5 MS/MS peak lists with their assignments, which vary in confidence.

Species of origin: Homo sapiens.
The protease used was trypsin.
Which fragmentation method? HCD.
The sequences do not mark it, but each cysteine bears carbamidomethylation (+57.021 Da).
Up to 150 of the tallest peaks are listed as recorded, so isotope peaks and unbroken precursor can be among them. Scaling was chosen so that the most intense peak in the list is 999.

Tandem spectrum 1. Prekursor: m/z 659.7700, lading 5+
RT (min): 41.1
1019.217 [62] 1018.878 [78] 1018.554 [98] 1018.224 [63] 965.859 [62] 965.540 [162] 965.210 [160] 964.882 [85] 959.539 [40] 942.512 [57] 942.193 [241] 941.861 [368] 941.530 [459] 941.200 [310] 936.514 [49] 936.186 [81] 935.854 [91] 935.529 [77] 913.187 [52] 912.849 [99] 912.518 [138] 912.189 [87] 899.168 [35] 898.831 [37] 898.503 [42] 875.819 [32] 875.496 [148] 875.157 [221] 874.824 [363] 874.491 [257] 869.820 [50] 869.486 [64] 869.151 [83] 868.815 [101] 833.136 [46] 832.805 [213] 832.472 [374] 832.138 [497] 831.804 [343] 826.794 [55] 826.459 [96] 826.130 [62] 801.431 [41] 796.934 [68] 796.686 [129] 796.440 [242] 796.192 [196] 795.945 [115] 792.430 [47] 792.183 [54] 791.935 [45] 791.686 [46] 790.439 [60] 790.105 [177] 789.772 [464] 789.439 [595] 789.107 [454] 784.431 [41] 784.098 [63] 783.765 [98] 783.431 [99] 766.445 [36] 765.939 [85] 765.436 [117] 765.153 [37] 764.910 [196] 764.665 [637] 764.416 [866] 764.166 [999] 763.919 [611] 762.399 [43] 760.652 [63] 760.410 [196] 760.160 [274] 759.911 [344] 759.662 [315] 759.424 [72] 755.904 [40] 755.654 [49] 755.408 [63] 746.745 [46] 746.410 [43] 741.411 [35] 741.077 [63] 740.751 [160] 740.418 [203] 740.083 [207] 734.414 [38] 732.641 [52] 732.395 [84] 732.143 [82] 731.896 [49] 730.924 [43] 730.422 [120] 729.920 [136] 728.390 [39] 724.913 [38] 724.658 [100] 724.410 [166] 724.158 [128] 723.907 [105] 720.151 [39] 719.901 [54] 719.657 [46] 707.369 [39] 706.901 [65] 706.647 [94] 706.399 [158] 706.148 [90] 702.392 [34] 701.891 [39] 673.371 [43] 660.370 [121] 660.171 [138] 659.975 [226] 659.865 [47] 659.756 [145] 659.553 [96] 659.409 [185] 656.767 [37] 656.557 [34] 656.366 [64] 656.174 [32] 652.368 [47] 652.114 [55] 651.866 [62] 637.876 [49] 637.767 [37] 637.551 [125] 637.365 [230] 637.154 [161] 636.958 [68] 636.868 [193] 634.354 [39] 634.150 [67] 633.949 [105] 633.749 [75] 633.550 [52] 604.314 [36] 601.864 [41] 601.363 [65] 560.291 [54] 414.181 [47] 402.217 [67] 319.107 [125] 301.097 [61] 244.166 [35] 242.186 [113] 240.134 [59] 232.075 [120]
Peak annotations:
244.166 y2
601.363 y10 2+
729.920 y12 2+
765.436 y13 2+
740.083 y19 3+
789.107 y20 3+
831.804 y21 3+
874.491 y22 3+
912.189 y23 3+
941.200 y24 3+
964.882 y25 3+
1018.224 y26 3+
636.958 y27 5+
242.186 b2
402.217 b3
560.291 b5
673.371 b6
801.431 b7
301.097 int(CAS-H2O)
319.107 int(CAS)
601.864 y10 2+ M+1
637.154 y27 5+ M+1
730.422 y12 2+ M+1
730.924 y12 2+ M+2
740.418 y19 3+ M+1
740.751 y19 3+ M+2
765.939 y13 2+ M+1
766.445 y13 2+ M+2
789.439 y20 3+ M+1
789.772 y20 3+ M+2
790.105 y20 3+ M+3
832.138 y21 3+ M+1
832.472 y21 3+ M+2
832.805 y21 3+ M+3
874.824 y22 3+ M+1
875.157 y22 3+ M+2
875.496 y22 3+ M+3
912.518 y23 3+ M+1
912.849 y23 3+ M+2
913.187 y23 3+ M+3
941.530 y24 3+ M+1
941.861 y24 3+ M+2
942.193 y24 3+ M+3
965.210 y25 3+ M+1
965.540 y25 3+ M+2
1018.554 y26 3+ M+1
Proposed peptide: LKCASLQKFGERAFKAWAVARLSQRFPK via the M+1 peak
ID confidence: 90%
Protein's organism: Homo sapiens
Measured neutral mass: 3293.814 Da (M+1 peak)

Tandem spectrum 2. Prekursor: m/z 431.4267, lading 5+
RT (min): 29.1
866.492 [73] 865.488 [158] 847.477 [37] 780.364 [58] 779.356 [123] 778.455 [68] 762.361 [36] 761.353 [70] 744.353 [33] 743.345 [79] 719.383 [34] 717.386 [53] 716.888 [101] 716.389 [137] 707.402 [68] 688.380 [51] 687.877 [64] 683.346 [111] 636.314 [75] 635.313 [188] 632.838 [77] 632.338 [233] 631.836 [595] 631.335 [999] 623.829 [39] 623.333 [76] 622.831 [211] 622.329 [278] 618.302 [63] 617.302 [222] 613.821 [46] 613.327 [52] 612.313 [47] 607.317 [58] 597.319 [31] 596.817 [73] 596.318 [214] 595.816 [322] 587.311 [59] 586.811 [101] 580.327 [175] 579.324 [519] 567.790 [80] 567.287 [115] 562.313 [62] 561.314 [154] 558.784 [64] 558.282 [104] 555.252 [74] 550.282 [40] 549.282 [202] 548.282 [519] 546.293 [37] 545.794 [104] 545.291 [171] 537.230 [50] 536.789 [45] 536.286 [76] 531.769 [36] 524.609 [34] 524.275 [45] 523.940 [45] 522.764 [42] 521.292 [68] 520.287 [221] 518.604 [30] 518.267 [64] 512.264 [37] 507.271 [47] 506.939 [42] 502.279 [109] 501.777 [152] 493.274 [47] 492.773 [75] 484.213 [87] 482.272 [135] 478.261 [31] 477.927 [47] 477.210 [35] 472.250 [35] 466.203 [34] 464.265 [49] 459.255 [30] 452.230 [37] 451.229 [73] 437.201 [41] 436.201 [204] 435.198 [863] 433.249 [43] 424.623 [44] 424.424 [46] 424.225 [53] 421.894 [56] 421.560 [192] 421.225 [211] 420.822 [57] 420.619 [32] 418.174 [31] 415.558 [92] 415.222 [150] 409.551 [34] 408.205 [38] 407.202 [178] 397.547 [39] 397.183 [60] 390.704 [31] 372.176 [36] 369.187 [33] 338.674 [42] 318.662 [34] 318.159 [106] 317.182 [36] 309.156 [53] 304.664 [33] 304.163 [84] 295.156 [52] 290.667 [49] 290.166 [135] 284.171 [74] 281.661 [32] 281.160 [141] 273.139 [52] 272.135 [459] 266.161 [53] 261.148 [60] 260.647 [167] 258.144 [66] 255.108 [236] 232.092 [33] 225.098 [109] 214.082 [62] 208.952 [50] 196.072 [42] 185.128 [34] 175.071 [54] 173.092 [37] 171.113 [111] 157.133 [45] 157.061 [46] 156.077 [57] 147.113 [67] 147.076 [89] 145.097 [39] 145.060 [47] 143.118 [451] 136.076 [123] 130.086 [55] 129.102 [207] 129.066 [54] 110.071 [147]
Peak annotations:
147.113 y1
284.171 y2
482.272 y4
579.324 y5
290.166 y5 2+
778.455 y7
865.488 y8
433.249 y8 2+
501.777 y9 2+
545.291 y10 2+
595.816 y11 2+
397.547 y11 3+
631.335 y12 2+
421.225 y12 3+
687.877 y13 2+
716.389 y14 2+
477.927 y14 3+
506.939 y15 3+
272.135 b2
435.198 b3
548.282 b4
635.313 b5
318.159 b5 2+
129.102 y1-H2O
130.086 y1-NH3
266.161 y2-H2O
464.265 y4-H2O
561.314 y5-H2O
281.160 y5-H2O 2+
847.477 y8-H2O
492.773 y9-H2O 2+
536.286 y10-H2O 2+
586.811 y11-H2O 2+
622.329 y12-H2O 2+
255.108 b2-NH3
418.174 b3-NH3
617.302 b5-H2O
309.156 b5-H2O 2+
761.353 b7-H2O
567.287 b11-H2O 2+
407.202 a3
520.287 a4
607.317 a5
143.118 int(GI-CO)
145.060 int(SG)
145.097 int(AT-CO)
147.076 int(SS-CO)
157.061 int(SS-H2O)
157.133 int(IA-CO)
171.113 int(GI)
173.092 int(AT)
175.071 int(SS)
185.128 int(IA)
214.082 int(SSG-H2O)
225.098 int(SH)
232.092 int(SSG)
258.144 int(SGI)
397.183 int(ATSH)
110.071 Imm-H
136.076 Imm-Y
273.139 b2 M+1
281.661 y5-H2O 2+ M+1
290.667 y5 2+ M+1
318.662 b5 2+ M+1
408.205 a3 M+1
421.560 y12 3+ M+1
421.894 y12 3+ M+2
436.201 b3 M+1
437.201 b3 M+2
478.261 y14 3+ M+1
493.274 y9-H2O 2+ M+1
502.279 y9 2+ M+1
507.271 y15 3+ M+1
521.292 a4 M+1
536.789 y10-H2O 2+ M+1
545.794 y10 2+ M+1
546.293 y10 2+ M+2
549.282 b4 M+1
550.282 b4 M+2
562.313 y5-H2O M+1
567.790 b11-H2O 2+ M+1
580.327 y5 M+1
587.311 y11-H2O 2+ M+1
596.318 y11 2+ M+1
596.817 y11 2+ M+2
597.319 y11 2+ M+3
618.302 b5-H2O M+1
622.831 y12-H2O 2+ M+1
623.333 y12-H2O 2+ M+2
623.829 y12-H2O 2+ M+3
631.836 y12 2+ M+1
632.338 y12 2+ M+2
632.838 y12 2+ M+3
636.314 b5 M+1
688.380 y13 2+ M+1
716.888 y14 2+ M+1
717.386 y14 2+ M+2
762.361 b7-H2O M+1
866.492 y8 M+1
Proposed peptide: DRYLSSGIATSHSAKPPTHK
ID confidence: 99%
Precursor mass error: -2.5 ppm
Protein's organism: Homo sapiens
Measured neutral mass: 2152.097 Da

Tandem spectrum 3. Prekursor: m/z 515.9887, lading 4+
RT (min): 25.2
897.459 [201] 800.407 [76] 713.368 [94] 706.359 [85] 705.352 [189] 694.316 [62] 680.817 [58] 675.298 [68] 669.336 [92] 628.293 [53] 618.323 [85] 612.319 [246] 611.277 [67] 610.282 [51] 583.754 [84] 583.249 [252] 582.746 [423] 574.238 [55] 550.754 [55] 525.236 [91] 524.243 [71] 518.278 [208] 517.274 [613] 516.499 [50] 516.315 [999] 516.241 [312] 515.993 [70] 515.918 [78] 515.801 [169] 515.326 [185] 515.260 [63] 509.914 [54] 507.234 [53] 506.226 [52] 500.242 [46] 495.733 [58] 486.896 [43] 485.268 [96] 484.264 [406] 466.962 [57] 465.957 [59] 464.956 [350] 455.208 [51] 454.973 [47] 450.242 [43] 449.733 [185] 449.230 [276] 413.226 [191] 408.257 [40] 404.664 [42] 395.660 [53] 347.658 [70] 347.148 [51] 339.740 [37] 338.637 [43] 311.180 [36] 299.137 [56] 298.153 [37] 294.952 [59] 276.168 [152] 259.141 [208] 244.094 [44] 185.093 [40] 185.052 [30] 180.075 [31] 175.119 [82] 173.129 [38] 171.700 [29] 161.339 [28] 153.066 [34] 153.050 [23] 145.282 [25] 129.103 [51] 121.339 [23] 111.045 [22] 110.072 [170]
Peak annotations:
175.119 y1
276.168 y2
413.226 y3
484.264 y4
612.319 y5
713.368 y6
800.407 y7
897.459 y8
449.230 y8 2+
404.664 b7 2+
525.236 b9 2+
582.746 b10 2+
259.141 y2-NH3
298.153 y5-NH3 2+
618.323 y11-H2O 2+
395.660 b7-H2O 2+
574.238 b10-NH3 2+
515.993 precursor 4+
185.093 int(PS)
244.094 int(QD)
110.072 Imm-H
449.733 y8 2+ M+1
485.268 y4 M+1
583.249 b10 2+ M+1
583.754 b10 2+ M+2
Proposed peptide: M(+15.99)QHNGHSLQDPSTQAHTR
ID confidence: 99%
Precursor mass error: +0.7 ppm
Protein's organism: Homo sapiens
Measured neutral mass: 2059.926 Da

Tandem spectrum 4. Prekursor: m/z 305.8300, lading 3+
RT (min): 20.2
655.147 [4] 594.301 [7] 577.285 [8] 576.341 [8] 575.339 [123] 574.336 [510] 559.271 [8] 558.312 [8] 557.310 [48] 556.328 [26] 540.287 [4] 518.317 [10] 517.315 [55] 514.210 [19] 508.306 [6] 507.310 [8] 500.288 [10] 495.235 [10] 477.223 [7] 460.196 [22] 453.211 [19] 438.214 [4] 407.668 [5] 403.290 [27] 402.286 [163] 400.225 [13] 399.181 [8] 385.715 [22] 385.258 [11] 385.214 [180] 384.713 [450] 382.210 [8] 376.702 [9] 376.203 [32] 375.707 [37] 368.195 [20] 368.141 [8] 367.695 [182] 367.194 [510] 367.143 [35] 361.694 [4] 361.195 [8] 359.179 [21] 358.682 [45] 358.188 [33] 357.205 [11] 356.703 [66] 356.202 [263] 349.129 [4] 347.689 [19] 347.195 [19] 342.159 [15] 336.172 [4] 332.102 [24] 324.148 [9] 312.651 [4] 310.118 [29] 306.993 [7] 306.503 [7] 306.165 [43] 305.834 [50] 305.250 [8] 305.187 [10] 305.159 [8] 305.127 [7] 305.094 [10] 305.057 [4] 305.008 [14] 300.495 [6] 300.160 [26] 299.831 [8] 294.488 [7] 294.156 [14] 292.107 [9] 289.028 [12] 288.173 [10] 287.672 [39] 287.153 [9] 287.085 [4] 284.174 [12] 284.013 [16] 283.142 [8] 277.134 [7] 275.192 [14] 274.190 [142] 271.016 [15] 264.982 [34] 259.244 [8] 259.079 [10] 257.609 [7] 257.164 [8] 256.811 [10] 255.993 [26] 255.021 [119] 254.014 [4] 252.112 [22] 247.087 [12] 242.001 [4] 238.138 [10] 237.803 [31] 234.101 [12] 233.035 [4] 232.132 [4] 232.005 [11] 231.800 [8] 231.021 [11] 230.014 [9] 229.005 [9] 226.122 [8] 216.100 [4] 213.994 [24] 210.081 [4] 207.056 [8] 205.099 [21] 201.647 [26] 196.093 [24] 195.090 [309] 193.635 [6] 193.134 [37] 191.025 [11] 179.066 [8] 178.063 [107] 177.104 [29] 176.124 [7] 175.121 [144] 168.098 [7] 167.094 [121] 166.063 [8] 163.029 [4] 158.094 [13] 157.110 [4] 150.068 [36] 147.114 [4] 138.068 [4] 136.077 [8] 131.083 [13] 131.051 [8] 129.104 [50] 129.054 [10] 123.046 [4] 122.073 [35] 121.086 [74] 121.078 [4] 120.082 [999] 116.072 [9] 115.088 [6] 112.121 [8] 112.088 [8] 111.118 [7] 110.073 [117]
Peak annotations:
175.121 y1
274.190 y2
402.286 y3
201.647 y3 2+
517.315 y4
574.336 y5
287.672 y5 2+
356.202 y6 2+
237.803 y6 3+
384.713 y7 2+
256.811 y7 3+
205.099 b2
342.159 b3
399.181 b4
514.210 b5
257.609 b5 2+
157.110 y1-H2O
158.094 y1-NH3
257.164 y2-NH3
385.258 y3-NH3
193.134 y3-NH3 2+
500.288 y4-NH3
556.328 y5-H2O
557.310 y5-NH3
347.195 y6-H2O 2+
347.689 y6-NH3 2+
375.707 y7-H2O 2+
376.203 y7-NH3 2+
324.148 b3-H2O
312.651 b6-H2O 2+
177.104 a2
299.831 precursor-H2O 3+
300.160 precursor-NH3 3+
305.834 precursor 3+
167.094 int(GH-CO)
195.090 int(GH)
252.112 int(GHG)
310.118 int(HGD)
400.225 int(GDKV)
438.214 int(HGDK)
110.073 Imm-H
112.088 Imm-R-NH3
120.082 Imm-F
121.086 Imm-F M+1
168.098 int(GH-CO) M+1
176.124 y1 M+1
193.635 y3-NH3 2+ M+1
196.093 int(GH) M+1
238.138 y6 3+ M+1
275.192 y2 M+1
288.173 y5 2+ M+1
300.495 precursor-NH3 3+ M+1
306.165 precursor 3+ M+1
306.503 precursor 3+ M+2
356.703 y6 2+ M+1
357.205 y6 2+ M+2
376.702 y7-NH3 2+ M+1
385.214 y7 2+ M+1
385.715 y7 2+ M+2
403.290 y3 M+1
518.317 y4 M+1
558.312 y5-NH3 M+1
575.339 y5 M+1
576.341 y5 M+2
Proposed peptide: FGHGDKVR
ID confidence: 90%
Precursor mass error: -4.4 ppm
Protein's organism: Homo sapiens
Measured neutral mass: 914.468 Da

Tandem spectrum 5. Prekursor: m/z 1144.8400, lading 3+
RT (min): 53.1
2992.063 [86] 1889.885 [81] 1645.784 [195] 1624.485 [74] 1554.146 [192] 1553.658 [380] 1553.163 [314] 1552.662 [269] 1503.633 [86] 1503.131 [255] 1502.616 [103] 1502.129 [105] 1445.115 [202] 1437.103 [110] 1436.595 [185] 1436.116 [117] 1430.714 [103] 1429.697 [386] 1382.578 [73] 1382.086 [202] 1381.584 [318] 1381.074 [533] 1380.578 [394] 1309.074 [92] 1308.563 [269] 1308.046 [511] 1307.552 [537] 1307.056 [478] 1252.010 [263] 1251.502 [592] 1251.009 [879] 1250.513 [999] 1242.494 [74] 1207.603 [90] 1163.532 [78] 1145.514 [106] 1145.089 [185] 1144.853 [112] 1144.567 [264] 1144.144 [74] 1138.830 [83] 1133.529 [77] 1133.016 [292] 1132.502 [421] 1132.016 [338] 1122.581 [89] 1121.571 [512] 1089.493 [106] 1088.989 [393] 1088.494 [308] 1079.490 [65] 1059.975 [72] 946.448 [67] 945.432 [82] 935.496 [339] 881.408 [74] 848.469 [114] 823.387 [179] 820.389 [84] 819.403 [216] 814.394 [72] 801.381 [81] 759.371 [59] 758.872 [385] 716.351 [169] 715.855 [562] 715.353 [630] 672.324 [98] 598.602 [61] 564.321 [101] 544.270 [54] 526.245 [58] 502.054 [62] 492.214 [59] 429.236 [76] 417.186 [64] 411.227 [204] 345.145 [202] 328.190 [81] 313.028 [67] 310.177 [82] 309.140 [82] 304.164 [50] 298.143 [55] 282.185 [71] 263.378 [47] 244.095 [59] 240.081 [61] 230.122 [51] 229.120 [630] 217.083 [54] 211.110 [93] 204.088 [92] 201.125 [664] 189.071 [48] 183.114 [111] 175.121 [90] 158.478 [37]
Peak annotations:
175.121 y1
304.164 y2
564.321 y4
848.469 y8
935.496 y9
1121.571 y11
1552.662 y28 2+
229.120 b2
328.190 b3
429.236 b4
544.270 b5
672.324 b6
819.403 b7
1436.116 y26-NH3 2+
211.110 b2-H2O
310.177 b3-H2O
411.227 b4-H2O
526.245 b5-H2O
801.381 b7-H2O
201.125 a2
1138.830 precursor-NH3 3+
345.145 int(TDQ)
492.214 int(TDQF)
230.122 b2 M+1
1122.581 y11 M+1
1553.163 y28 2+ M+1
1553.658 y28 2+ M+2
Proposed peptide: EVVTDQFLCSGTQEDESPCKGESGGAVFLER via the M+1 peak
ID confidence: 65%
Other possibilities: EVVTDQFLCSGTQ(+0.98)EDESPCKGESGGAVFLER (25%)
The 1 Da shift has two readings: isotope or deamidation.
Protein's organism: Homo sapiens
Measured neutral mass: 3431.498 Da (M+1 peak)